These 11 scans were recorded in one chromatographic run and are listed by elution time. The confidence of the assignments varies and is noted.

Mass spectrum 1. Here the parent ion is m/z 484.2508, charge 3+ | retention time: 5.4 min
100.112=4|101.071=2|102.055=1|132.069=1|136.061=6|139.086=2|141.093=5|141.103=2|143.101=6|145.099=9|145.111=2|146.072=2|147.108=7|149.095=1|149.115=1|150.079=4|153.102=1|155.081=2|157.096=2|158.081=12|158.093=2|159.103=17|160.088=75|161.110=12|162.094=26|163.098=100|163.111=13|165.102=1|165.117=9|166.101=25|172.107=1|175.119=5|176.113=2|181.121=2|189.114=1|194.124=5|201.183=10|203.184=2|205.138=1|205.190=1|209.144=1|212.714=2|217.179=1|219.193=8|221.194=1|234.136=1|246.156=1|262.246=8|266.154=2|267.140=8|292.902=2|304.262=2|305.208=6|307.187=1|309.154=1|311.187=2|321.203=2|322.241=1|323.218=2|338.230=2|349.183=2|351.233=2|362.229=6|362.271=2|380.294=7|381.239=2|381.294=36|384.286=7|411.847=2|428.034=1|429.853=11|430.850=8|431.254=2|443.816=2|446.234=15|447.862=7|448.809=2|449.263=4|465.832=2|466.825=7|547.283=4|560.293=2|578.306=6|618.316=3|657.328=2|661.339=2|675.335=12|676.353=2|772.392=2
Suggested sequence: [iTRAQ8plex]-GSETPGATPSSR
Conf.: very likely, 90%
Modified residues: an iTRAQ 8-plex tag on the N-terminus; Mass error: -4.2 ppm; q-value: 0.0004; Precursor neutral mass: 1449.731 Da; Residues the ladder does not order: none
What each peak is:
102.055  Imm-E
158.093  y1-NH3+
175.119  y1+
349.183  y3+
362.229  b1+
431.254  b2-H2O+
446.234  y4+
449.263  b2+
547.283  y5+
560.293  b3-H2O+
578.306  b3+
618.316  y6+
657.328  y7-H2O+
661.339  b4-H2O+
675.335  y7+
772.392  y8+

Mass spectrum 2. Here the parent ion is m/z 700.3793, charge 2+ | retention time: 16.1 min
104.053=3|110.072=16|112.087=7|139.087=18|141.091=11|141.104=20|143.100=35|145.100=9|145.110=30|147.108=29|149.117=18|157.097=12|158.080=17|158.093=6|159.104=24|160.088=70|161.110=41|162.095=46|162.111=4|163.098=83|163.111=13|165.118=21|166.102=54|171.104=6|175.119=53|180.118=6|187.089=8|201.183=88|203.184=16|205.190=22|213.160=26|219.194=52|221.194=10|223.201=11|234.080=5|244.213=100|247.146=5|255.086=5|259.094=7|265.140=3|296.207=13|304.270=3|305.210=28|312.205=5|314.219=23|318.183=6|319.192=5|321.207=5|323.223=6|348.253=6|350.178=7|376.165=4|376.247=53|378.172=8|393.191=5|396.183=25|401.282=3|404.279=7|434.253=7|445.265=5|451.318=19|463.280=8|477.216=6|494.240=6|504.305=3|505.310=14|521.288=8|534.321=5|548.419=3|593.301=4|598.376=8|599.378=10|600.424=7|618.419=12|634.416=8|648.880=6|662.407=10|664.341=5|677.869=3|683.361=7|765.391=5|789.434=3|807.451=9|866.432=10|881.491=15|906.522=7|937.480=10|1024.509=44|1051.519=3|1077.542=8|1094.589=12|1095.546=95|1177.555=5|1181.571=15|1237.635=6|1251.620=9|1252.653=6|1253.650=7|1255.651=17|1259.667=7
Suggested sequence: [iTRAQ8plex]-ASATTAVTSMR
Conf.: near certain, 99%
Modified residues: an iTRAQ 8-plex tag on the N-terminus; Mass error: -0.2 ppm; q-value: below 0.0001; Source protein: Serpin domain-containing protein (A0A3Q1FPK0); Precursor neutral mass: 1398.744 Da; Residues the ladder does not order: none
What each peak is:
104.053  Imm-M
112.087  Imm-R-NH3
158.093  y1-NH3+
175.119  y1+
305.210  tag ion
348.253  a1+
376.165  y3-NH3+
376.247  b1+
393.191  y3+
445.265  b2-H2O+
463.280  b2+
477.216  y4-NH3+
494.240  y4+
534.321  b3+
593.301  y5+
664.341  y6+
765.391  y7+
789.434  b6-H2O+
807.451  b6+
866.432  y8+
906.522  b7+
937.480  y9+
1024.509  y10+
1094.589  b9+

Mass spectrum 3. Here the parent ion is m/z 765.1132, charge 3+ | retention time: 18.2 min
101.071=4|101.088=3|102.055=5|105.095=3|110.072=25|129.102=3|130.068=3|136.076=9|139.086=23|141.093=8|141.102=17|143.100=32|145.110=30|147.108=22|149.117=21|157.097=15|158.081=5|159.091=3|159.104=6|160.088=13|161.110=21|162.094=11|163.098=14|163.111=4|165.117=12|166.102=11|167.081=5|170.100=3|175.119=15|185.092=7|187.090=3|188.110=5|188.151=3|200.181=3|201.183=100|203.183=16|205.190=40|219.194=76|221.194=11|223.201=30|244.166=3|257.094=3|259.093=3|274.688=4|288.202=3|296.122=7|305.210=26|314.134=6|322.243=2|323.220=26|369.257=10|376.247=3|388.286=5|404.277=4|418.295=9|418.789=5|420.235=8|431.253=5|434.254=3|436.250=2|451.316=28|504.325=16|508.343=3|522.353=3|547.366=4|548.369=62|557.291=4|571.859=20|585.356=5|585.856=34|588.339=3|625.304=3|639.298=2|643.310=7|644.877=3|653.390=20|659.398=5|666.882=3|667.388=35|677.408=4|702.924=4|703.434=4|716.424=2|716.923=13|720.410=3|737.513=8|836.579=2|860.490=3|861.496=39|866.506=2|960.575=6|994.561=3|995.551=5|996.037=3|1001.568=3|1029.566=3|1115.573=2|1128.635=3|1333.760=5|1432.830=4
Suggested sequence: [iTRAQ8plex]-K[iTRAQ8plex]VGNYYVPSEPK[iTRAQ8plex]
Conf.: near certain, 99%
Modified residues: an iTRAQ 8-plex tag on the N-terminus, an iTRAQ 8-plex tag on K1 and an iTRAQ 8-plex tag on K12; Mass error: -3.0 ppm; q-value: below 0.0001; Source protein: Large ribosomal subunit protein uL30 (A0A3Q1F2M4); Precursor neutral mass: 2292.318 Da; Residues the ladder does not order: G3-N4, P8-S9
What each peak is:
102.055  Imm-E
136.076  Imm-Y
274.688  y2++
296.122  internal-PSE-H2O
305.210  tag ion
314.134  internal-PSE
369.257  b1++
418.789  b2++
431.253  y5++
451.316  y1+
504.325  b4++
548.369  y2+
585.856  b5++
659.398  y3-H2O+
667.388  b6++
677.408  y3+
716.923  b7++
737.513  b1+
836.579  b2+
861.496  y5+
960.575  y6+
1333.760  b6+
1432.830  b7+

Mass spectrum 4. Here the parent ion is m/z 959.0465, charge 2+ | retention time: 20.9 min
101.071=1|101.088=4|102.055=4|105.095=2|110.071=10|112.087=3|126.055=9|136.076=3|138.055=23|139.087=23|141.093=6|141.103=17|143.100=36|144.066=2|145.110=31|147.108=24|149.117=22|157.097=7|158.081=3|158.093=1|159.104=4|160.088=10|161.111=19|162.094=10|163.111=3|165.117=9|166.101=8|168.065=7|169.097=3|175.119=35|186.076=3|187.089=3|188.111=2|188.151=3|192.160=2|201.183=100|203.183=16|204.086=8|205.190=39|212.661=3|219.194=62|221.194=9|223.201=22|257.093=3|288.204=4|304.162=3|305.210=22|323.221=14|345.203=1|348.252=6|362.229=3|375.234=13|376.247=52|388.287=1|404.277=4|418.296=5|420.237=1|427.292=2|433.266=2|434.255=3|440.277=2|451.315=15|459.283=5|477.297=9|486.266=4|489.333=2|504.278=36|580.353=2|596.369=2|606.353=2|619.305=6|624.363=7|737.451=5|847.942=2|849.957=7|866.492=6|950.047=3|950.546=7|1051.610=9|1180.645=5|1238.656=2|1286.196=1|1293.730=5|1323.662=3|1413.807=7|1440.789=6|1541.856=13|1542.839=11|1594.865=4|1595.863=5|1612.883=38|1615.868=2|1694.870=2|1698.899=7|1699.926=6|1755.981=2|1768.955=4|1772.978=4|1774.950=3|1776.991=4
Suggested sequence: [iTRAQ8plex]-ATFLEK[iTRAQ8plex]DESIR
Conf.: near certain, 99%
Modified residues: an iTRAQ 8-plex tag on the N-terminus and an iTRAQ 8-plex tag on K6; Mass error: -2.3 ppm; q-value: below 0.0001; Source protein: Ubiquitin carboxyl-terminal hydrolase (A0A3Q1FN81); Precursor neutral mass: 1916.078 Da; Residues the ladder does not order: none
What each peak is:
102.055  Imm-E
112.087  Imm-R-NH3
158.093  y1-NH3+
175.119  y1+
288.204  y2+
305.210  tag ion
348.252  a1+
375.234  y3+
376.247  b1+
459.283  b2-H2O+
477.297  b2+
486.266  y4-H2O+
504.278  y4+
596.369  a3+
606.353  b3-H2O+
619.305  y5+
624.363  b3+
737.451  b4+
866.492  b5+
950.047  precursor-H2O++
950.546  precursor-NH3++
1051.610  y6+
1180.645  y7+
1293.730  y8+
1413.807  b7+
1440.789  y9+
1541.856  y10+
1542.839  b8+
1612.883  b9-NH3+

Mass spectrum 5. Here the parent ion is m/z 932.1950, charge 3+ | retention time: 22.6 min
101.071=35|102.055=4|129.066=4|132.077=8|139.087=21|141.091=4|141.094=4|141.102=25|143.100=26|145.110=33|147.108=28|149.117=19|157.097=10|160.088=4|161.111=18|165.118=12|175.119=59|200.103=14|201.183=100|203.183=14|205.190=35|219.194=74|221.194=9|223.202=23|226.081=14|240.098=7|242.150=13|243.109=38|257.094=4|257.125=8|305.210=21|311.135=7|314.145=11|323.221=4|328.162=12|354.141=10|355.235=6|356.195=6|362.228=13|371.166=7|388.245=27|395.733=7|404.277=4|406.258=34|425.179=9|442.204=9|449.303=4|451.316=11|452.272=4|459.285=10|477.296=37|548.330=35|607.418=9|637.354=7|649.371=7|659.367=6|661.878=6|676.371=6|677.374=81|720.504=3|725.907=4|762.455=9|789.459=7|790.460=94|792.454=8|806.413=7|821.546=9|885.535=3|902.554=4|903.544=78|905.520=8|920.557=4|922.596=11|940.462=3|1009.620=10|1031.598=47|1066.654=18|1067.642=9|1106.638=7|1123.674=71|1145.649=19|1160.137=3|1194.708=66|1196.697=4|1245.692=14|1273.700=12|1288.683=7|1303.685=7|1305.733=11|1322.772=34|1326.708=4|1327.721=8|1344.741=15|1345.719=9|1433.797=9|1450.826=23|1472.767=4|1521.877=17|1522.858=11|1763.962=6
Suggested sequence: [iTRAQ8plex]-TAAELLQNQAQQAGGSTTLK[iTRAQ8plex]R
Conf.: near certain, 99%
Modified residues: an iTRAQ 8-plex tag on the N-terminus and an iTRAQ 8-plex tag on K20; Mass error: +2.6 ppm; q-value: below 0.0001; Source protein: Septin (A0A3Q1F244); Precursor neutral mass: 2793.563 Da; Residues the ladder does not order: none
What each peak is:
101.071  Imm-Q
102.055  Imm-E
129.066  internal-AG
175.119  y1+
200.103  internal-QA
242.150  internal-LQ
243.109  internal-QN
257.125  internal-QQ
305.210  tag ion
314.145  internal-NQA
328.162  internal-QAQ
355.235  internal-LLQ
356.195  internal-LQN
371.166  internal-QNQ
406.258  b1+
442.204  internal-QNQA
449.303  a2+
459.285  b2-H2O+
477.296  b2+
548.330  b3+
607.418  y2+
659.367  b4-H2O+
661.878  y10++
677.374  b4+
720.504  y3+
725.907  y11++
790.460  b5+
821.546  y4+
885.535  b6-H2O+
903.544  b6+
922.596  y5+
1009.620  y6+
1031.598  b7+
1066.654  y7+
1106.638  y8-NH3+
1123.674  y8+
1145.649  b8+
1194.708  y9+
1273.700  b9+
1305.733  y10-NH3+
1322.772  y10+
1326.708  b10-H2O+
1327.721  b10-NH3+
1344.741  b10+
1433.797  y11-NH3+
1450.826  y11+
1521.877  y12+
1763.962  y14+

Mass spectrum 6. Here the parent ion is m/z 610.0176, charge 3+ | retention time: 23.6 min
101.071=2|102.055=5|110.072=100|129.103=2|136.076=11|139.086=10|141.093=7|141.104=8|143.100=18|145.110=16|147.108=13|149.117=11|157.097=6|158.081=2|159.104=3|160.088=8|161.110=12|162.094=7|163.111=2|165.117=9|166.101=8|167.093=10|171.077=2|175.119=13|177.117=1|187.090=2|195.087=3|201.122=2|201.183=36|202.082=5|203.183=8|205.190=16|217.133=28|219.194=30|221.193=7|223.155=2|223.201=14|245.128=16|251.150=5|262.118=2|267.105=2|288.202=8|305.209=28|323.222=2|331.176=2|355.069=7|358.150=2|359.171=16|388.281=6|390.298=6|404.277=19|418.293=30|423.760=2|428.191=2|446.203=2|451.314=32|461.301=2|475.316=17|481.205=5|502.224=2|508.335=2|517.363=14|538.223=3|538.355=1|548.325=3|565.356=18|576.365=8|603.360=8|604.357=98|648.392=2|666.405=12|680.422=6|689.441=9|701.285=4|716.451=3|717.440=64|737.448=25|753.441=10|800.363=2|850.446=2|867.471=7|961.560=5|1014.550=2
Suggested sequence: [iTRAQ8plex]-VAEIPFNSTNK[iTRAQ8plex]
Conf.: near certain, 99%
Modified residues: an iTRAQ 8-plex tag on the N-terminus and an iTRAQ 8-plex tag on K11; Mass error: -2.3 ppm; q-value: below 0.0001; Precursor neutral mass: 1827.031 Da; Residues the ladder does not order: none
What each peak is:
102.055  Imm-E
305.209  tag ion
359.171  internal-PFN
404.277  b1+
446.203  internal-PFNS
451.314  y1+
475.316  b2+
548.325  y2-NH3+
565.356  y2+
576.365  a3+
604.357  b3+
648.392  y3-H2O+
666.405  y3+
689.441  a4+
717.440  b4+
753.441  y4+
850.446  y5-NH3+
867.471  y5+
961.560  b6+
1014.550  y6+

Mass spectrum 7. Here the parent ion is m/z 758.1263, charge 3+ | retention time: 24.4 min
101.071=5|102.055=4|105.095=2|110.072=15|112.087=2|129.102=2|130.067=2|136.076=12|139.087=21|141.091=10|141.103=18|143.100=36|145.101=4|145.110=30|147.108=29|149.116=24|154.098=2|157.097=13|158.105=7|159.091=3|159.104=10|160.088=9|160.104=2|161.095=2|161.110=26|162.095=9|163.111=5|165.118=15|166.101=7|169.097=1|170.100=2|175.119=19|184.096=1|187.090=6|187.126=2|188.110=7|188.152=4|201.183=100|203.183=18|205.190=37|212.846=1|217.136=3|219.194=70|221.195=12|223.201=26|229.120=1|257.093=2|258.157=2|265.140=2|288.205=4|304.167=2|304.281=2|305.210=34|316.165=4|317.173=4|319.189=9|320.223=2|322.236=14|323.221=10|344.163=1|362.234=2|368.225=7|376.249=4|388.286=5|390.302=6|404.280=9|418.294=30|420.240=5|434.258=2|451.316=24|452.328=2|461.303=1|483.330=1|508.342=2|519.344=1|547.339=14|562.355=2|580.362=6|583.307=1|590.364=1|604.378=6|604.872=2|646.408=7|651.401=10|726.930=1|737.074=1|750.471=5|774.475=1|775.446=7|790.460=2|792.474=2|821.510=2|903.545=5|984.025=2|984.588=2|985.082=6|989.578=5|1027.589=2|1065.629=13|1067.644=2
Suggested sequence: [iTRAQ8plex]-IEVEK[iTRAQ8plex]PFAVAK[iTRAQ8plex]E
Conf.: very likely, 90%
Modified residues: an iTRAQ 8-plex tag on the N-terminus, an iTRAQ 8-plex tag on K5 and an iTRAQ 8-plex tag on K11; Mass error: -1.6 ppm; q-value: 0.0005; Source protein: Peptidyl-prolyl cis-trans isomerase (A0A3Q1EUS0); Precursor neutral mass: 2271.357 Da; Residues the ladder does not order: P6-F7, K11-E12
What each peak is:
102.055  Imm-E
390.302  a1+
418.294  b1+
519.344  a2+
547.339  b2+
562.355  y2-H2O+
580.362  y2+
604.378  b5++
646.408  b3+
651.401  y3+
750.471  y4+
775.446  b4+
821.510  y5+
1065.629  y7+

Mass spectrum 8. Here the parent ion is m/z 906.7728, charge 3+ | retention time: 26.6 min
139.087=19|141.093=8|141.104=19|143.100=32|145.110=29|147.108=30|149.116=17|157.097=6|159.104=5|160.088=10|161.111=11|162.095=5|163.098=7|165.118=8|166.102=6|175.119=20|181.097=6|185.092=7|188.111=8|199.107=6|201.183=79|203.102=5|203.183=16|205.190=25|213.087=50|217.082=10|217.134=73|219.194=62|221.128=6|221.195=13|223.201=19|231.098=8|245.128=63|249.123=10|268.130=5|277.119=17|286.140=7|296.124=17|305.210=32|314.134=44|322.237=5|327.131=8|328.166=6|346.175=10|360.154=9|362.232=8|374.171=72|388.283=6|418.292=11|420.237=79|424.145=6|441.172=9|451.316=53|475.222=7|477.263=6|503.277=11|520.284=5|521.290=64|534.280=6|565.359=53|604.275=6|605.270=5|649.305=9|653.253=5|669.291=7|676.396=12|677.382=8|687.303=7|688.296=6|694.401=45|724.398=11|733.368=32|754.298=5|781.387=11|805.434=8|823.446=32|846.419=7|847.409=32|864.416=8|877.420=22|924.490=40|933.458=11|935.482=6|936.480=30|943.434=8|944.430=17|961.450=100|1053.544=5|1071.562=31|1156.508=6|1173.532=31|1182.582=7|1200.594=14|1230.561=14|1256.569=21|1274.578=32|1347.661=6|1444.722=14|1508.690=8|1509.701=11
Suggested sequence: [iTRAQ8plex]-DTPDNNPDTPFEFTEENK[iTRAQ8plex]
Conf.: near certain, 99%
Modified residues: an iTRAQ 8-plex tag on the N-terminus and an iTRAQ 8-plex tag on K18; Mass error: +1.8 ppm; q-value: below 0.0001; Source protein: NADH dehydrogenase [ubiquinone] flavoprotein 2, mitochondrial (A0A3Q1G5B7); Precursor neutral mass: 2717.297 Da; Residues the ladder does not order: P3-D4, P7-D8
What each peak is:
296.124  internal-TPD-H2O
305.210  tag ion
314.134  internal-TPD
327.131  internal-PDN
328.166  internal-TPF-H2O
346.175  internal-TPF
374.171  internal-PFE
420.237  b1+
441.172  internal-PDNN
451.316  y1+
503.277  b2-H2O+
521.290  b2+
565.359  y2+
653.253  internal-PDNNPD
676.396  y3-H2O+
677.382  y3-NH3+
694.401  y3+
733.368  b4+
805.434  y4-H2O+
823.446  y4+
847.409  b5+
924.490  y5+
933.458  a6+
943.434  b6-H2O+
944.430  b6-NH3+
961.450  b6+
1053.544  y6-H2O+
1071.562  y6+
1156.508  b8-NH3+
1173.532  b8+
1182.582  y7-H2O+
1200.594  y7+
1256.569  b9-H2O+
1274.578  b9+
1347.661  y8+
1444.722  y9+
Apparently also in the isolation window: [iTRAQ8plex]-GGDDLDPNYVLSSR/2 at m/z 906.46, with y1+ 175.119, b3+ 534.280, b4+ 649.305, y6+ 724.398, b6+ 877.420

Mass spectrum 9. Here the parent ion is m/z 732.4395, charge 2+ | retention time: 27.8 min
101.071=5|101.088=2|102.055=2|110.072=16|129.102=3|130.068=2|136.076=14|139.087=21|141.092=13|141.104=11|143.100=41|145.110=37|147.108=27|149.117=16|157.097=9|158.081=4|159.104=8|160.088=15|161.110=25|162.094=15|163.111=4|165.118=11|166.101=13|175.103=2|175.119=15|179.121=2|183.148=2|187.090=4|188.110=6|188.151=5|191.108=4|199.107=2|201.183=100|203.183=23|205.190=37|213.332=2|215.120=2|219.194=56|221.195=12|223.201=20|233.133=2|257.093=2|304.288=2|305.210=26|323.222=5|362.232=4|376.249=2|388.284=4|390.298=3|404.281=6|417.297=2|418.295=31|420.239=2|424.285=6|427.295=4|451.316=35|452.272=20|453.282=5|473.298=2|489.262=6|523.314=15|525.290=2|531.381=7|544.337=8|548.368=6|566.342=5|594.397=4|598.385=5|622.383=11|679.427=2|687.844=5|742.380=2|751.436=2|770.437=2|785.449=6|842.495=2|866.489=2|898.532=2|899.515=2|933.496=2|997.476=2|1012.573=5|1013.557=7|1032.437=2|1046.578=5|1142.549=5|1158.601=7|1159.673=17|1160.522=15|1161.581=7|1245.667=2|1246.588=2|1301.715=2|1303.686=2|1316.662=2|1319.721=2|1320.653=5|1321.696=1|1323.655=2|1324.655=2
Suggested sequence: [iTRAQ8plex]-ILYGDFK[iTRAQ8plex]
Conf.: likely, 70%
Could also be: [iTRAQ8plex]-FAVYIDK[iTRAQ8plex] - long shot, 5%
More than one sequence is compatible with the scan.
Precursor neutral mass: 1462.864 Da
What each peak is, assuming the first:
136.076  Imm-Y
305.210  tag ion
390.298  a1+
418.295  b1+
451.316  y1+
531.381  b2+
598.385  y2+
770.437  y4+
866.489  b5+
933.496  y5+
1013.557  b6+
1046.578  y6+

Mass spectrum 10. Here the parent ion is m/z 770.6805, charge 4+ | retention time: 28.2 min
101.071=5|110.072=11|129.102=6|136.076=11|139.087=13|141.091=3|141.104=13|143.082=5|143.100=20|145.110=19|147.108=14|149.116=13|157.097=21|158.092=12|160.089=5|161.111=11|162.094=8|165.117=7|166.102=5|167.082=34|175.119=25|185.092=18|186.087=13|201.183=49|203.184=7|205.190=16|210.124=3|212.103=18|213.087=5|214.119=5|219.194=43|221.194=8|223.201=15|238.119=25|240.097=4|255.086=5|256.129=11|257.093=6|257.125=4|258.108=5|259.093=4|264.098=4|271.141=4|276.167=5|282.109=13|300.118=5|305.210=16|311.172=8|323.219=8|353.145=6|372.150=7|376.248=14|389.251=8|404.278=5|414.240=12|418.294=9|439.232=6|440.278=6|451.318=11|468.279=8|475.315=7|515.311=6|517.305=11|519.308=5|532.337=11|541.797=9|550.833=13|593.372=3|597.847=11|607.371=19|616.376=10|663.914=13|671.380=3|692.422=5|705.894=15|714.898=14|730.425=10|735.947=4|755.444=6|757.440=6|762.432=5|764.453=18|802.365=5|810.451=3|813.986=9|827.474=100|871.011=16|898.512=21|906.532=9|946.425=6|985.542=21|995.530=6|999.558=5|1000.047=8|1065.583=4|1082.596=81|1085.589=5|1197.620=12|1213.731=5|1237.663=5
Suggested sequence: [iTRAQ8plex]-YK[iTRAQ8plex]EALLGSGVNAADPSAPNVQLTR
Conf.: near certain, 99%
Modified residues: an iTRAQ 8-plex tag on the N-terminus and an iTRAQ 8-plex tag on K2; Mass error: +0.2 ppm; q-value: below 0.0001; Source protein: Rho GDP-dissociation inhibitor 1 (ARHGDIA, A0A3Q1EYY4); Precursor neutral mass: 3078.693 Da; Residues the ladder does not order: K2-E3
What each peak is:
101.071  Imm-Q
129.102  internal-GV-CO
136.076  Imm-Y
143.082  internal-AA
157.097  internal-GV
158.092  y1-NH3+
167.082  internal-PS-H2O
175.119  y1+
185.092  internal-PS
186.087  internal-NA
212.103  internal-PN
213.087  internal-DP
214.119  internal-VN
238.119  internal-PSA-H2O
256.129  internal-PSA
257.125  internal-NAA
258.108  internal-AAD
271.141  internal-GVN
276.167  y2+
282.109  internal-DPS-H2O
300.118  internal-DPS
305.210  tag ion
311.172  internal-PNV
372.150  internal-NAAD
389.251  y3+
414.240  y7++
439.232  internal-PNVQ
440.278  a1+
468.279  b1+
515.311  b3++
517.305  y4+
541.797  y10++
550.833  b4++
607.371  b5++
616.376  y5+
663.914  b6++
692.422  b7++
730.425  y6+
735.947  b8++
755.444  b9-H2O++
764.453  b9++
810.451  y7-NH3+
813.986  b10++
827.474  y7+
871.011  b11++
898.512  y8+
906.532  b12++
985.542  y9+
999.558  b14++
1065.583  y10-NH3+
1082.596  y10+
1197.620  y11+
1213.731  b5+

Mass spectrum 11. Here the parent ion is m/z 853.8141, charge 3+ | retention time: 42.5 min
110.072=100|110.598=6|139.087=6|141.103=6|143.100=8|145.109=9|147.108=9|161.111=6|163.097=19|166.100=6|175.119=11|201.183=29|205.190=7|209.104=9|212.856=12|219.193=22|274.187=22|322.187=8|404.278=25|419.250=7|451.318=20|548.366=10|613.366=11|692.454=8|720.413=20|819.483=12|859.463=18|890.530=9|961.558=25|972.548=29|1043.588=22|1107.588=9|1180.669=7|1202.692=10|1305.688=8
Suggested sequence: [iTRAQ8plex]-NSTLVAALGALHALYM[Oxidation]PLEVR
Conf.: near certain, 99%
Modified residues: an iTRAQ 8-plex tag on the N-terminus and oxidation on M16; Mass error: +0.3 ppm; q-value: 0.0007; Source protein: Zgc:152830 (A0A3Q1FQX3); Precursor neutral mass: 2558.420 Da; Residues the ladder does not order: S2-L4, L8-A10, L11-H12, A13-M16, P17-E19
What each peak is:
110.072  Imm-H
175.119  y1+
209.104  internal-HA
274.187  y2+
322.187  internal-ALH
419.250  b1+
613.366  y5+
720.413  b4+
819.483  b5+
859.463  y7-CH4SO+
890.530  b6+
961.558  b7+
972.548  y8-CH4SO+
1043.588  y9-CH4SO+
1107.588  y9+
1202.692  b10+

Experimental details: Sample from Acanthochromis polyacanthus. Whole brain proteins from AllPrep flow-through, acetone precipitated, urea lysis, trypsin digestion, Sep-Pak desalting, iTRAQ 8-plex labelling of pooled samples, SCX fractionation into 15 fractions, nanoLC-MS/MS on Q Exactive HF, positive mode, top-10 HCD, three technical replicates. Conditions of this sample: material: whole brain; time: juvenile, 5 weeks old; extract: protein, tryptic peptides, SCX fractionated; mixed channels: control and elevated CO2 (short-term, long-term, inter-generational) for sensitive and tolerant parental phenotypes. Enzymatic digestion was performed using trypsin. Instrument | Q Exactive HF.